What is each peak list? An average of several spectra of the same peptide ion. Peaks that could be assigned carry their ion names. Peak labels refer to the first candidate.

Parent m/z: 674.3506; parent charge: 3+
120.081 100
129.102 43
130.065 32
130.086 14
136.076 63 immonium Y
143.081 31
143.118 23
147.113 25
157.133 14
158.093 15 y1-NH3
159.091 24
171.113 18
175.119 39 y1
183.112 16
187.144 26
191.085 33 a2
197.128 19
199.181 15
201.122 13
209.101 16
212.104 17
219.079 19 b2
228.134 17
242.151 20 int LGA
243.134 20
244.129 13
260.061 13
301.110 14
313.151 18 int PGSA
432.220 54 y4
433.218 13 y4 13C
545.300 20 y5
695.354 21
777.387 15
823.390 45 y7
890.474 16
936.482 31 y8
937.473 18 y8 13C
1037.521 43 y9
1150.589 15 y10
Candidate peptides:
- SMLNPGSALLTLS[+27.9949]YLGAER (fairly confident, 90%)
Modified residues: formylation on S13; Monoisotopic mass: 2020.0299 Da; Backbone bonds with an ion: 8 of 18; Protein: Enoyl-[acyl-carrier-protein] reductase [NADH] FabI (fabI, P0AEK4); Position in protein: 133-151; Taxon: Escherichia coli; Residues the ladder does not order: S1-M2, L3-L9, S13-Y14, G16-E18

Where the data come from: The sample is from Escherichia coli. Ion dissociation was performed by HCD.